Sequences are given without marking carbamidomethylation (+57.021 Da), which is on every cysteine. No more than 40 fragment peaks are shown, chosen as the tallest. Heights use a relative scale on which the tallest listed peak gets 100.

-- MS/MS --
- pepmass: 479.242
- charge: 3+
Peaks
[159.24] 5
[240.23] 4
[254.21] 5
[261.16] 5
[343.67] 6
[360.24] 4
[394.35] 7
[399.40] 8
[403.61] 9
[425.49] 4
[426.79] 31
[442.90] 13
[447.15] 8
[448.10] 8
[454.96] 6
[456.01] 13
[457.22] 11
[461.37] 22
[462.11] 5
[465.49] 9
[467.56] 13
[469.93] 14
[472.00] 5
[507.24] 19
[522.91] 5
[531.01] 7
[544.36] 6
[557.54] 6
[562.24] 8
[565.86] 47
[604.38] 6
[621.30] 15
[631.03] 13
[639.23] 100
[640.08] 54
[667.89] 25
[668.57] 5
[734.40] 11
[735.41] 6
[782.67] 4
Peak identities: 360.24 [y_3 +GQR], 507.24 [y_4 +F], 254.21 [y_4 2+], 621.30 [y_5 +N], 734.40 [y_6 +I], 403.61 [y_7 2+ +A], 472.00 [y_8 2+ +H], 565.86 [y_10 2+ +ST], 639.23 [y_11 2+ +F], 426.79 [y_11 3+], 667.89 [y_12 2+ +G], 159.24 [b_2 +TG], 465.49 [b_9 2+], 399.40 [b_8-H2O 2+], 735.41 [y_6 isotope]
Possible sequences:
- TGFSTHAINFGQR | 0.99
Mods: none; Matched intensity: 54%; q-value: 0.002; Protein: Glyoxal oxidase (M408DRAFT_73415, A0A0C2WIC0); Neutral mass: 1434.704 Da

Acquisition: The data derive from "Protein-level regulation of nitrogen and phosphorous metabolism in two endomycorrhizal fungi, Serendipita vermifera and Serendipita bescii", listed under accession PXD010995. Organism: Serendipita vermifera MAFF 305830. The sample: method: 2D LC-MS/MS, LTQ Orbitrap. The protease used was trypsin. Low-resolution MS/MS; allow 0.5 m/z on fragment masses.